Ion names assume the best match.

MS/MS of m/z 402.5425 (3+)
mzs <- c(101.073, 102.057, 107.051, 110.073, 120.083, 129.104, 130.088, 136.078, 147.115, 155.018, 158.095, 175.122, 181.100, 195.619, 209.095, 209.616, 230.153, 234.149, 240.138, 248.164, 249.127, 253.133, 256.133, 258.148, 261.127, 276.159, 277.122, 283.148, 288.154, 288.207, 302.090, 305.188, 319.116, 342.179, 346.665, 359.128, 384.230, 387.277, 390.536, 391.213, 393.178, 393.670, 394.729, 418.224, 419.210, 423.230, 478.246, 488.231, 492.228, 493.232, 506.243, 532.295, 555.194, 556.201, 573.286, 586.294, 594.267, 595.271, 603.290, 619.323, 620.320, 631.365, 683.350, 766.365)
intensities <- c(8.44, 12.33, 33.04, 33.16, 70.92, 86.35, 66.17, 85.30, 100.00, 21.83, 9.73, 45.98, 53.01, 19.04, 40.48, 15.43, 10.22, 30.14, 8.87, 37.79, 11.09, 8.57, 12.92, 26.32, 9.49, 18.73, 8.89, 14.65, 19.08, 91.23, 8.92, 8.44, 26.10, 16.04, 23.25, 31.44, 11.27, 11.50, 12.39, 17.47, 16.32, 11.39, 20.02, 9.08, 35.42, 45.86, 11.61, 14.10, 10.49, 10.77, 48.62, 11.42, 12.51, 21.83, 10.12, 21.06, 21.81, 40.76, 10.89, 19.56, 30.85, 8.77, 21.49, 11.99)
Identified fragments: 147.115 [y1 +K]; 276.159 [y2 +E]; 423.230 [y3 +F]; 586.294 [y4 +Y]; 683.350 [y5 +P]; 342.179 [y5(2+)]; 620.320 [b6]; 129.104 [y1-H2O]; 130.088 [y1-NH3]; 258.148 [y2-H2O]; 418.224 [b4-H2O]; 419.210 [b4-NH3]; 209.616 [b4-H2O(2+)]; 506.243 [b5-NH3]; 253.133 [b5-H2O(2+)]; 766.365 [b7-NH3]; 101.073 [a1]; 158.095 [a2]; 249.127 [internal FE-CO]; 261.127 [internal PY]; 277.122 [internal FE]; 102.057 [imm E]; 110.073 [imm H]; 120.083 [imm F]; 136.078 [imm Y]
Interpretation: QGLHSPYFEK
Est. probability: 99%
Other possibilities: none
Modified residues: none
Calculated mass: 1204.5877 Da
Error: +14.9 ppm
Backbone bonds with an ion: 5 of 9
Measured neutral mass: 1204.606 Da
Order not fixed by the main ion series: Q1-S5

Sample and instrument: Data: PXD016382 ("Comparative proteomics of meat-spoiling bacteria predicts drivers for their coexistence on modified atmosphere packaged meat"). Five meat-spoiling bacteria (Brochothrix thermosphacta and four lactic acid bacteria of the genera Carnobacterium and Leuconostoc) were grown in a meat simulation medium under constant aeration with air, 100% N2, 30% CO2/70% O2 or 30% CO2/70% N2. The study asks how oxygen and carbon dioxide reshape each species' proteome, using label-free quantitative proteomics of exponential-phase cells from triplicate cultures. Sample details: material: bacterial cells; medium: meat simulation medium; time: exponential growth phase. Protease: trypsin. Spectra from Q Exactive HF-X, fragmentation method HCD.